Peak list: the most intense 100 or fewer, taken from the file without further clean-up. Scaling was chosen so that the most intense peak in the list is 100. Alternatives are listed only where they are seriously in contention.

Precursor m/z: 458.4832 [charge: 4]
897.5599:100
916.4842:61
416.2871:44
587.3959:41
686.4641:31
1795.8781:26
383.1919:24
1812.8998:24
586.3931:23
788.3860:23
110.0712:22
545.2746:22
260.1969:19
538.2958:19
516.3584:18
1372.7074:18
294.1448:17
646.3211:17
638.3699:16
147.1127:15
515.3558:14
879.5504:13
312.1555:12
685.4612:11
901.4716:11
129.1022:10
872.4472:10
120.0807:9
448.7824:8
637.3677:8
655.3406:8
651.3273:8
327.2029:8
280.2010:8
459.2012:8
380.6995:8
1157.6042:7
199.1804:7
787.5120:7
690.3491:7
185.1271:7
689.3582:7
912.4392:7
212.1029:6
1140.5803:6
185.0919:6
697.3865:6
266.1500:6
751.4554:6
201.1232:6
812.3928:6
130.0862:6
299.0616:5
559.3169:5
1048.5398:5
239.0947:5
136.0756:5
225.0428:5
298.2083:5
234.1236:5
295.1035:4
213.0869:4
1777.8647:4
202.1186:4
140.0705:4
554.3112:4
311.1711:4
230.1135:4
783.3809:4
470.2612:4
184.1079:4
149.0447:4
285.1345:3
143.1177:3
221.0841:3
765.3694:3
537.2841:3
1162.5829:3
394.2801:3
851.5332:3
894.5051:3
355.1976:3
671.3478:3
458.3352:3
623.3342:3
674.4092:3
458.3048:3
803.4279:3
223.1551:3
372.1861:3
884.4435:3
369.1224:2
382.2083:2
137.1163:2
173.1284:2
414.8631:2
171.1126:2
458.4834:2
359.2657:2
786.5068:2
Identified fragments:
y6-H2O++	383.1919
b6	788.3860
imm H	110.0712
y4	545.2746
y5	646.3211
b7	901.4716
imm F	120.0807
b5	651.3273
b2	280.2010
y1	185.1271
y7-H2O	912.4392
b8	1048.5398
y2	298.2083
y6	783.3809
y6-H2O	765.3694
b4	537.2841
y9-H2O	1162.5829
a5	623.3342
b7-NH3	884.4435
p++++	458.4834
Ranking:
#1 R[Label:13C(6)15N(4)]LPC[Carbamidomethyl]NHIFHTSC[Carbamidomethyl]LR[Label:13C(6)15N(4)] (0.99)
Molecular formula: C65[13C]12H123N19[15N]8O20S2; Mass error: -0.4 ppm; Matched intensity: 19%; Backbone bonds with an ion: 10 of 13; Source protein: E3 ubiquitin-protein ligase synoviolin (SYVN1, Q86TM6); Protein positions: 304-317; Precursor neutral mass: 1829.904 Da

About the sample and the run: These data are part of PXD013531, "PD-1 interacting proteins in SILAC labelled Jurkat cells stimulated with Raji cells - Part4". Organism: Homo sapiens. Proteins were proteolysed with trypsin. Analysis was carried out on Orbitrap Fusion Lumos. Peaks come from MaxQuant's processed lists, in which most multiply charged fragments are given as 1+.